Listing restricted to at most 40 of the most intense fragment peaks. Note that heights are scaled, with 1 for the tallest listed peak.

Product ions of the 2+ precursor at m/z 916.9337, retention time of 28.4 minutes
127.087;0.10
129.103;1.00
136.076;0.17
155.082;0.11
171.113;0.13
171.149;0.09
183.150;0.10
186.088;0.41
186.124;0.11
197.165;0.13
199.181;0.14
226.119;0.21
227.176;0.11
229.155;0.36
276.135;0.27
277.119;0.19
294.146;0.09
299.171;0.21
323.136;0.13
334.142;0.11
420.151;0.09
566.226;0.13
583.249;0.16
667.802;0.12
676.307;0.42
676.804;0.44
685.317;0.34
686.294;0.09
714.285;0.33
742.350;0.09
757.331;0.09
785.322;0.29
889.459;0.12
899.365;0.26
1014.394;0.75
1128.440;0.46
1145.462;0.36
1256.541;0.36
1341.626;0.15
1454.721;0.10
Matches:
#1 [-17.0265]-QGEREMANDNKLLGQF (99%)
Chemical formula: C77H121N23O27S; Calculated mass: 1831.8523 Da; Error: +0.3 ppm; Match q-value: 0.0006; Protein match: Chaperone protein DnaK (dnaK, A0A0K2GDF1); Protein positions: 437-452; Protein's organism: Nitrospira moscoviensis; Measured neutral mass: 1831.853 Da
Annotation: 171.113 -> LG internal | 186.088 -> AN internal | 199.181 -> LL-28 internal | 227.176 -> LL internal | 276.135 -> y2-18 | 277.119 -> y2-17 | 294.146 -> y2 | 299.171 -> LGQ internal | 334.142 -> y3-17 | 566.226 -> b5-17 | 583.249 -> b5 | 676.307 -> b12-18^2 | 676.804 -> b12-17^2 | 685.317 -> b12^2 | 686.294 -> a6 | 714.285 -> b6 | 757.331 -> a7 | 785.322 -> b7 | 899.365 -> b8 | 1014.394 -> b9 | 1128.440 -> b10 | 1256.541 -> b11

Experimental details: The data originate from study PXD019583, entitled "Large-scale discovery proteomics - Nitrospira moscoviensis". The sample was prepared from Nitrospira moscoviensis. The protein sample was treated with chymotrypsin for digestion. Note that the instrument was Q Exactive.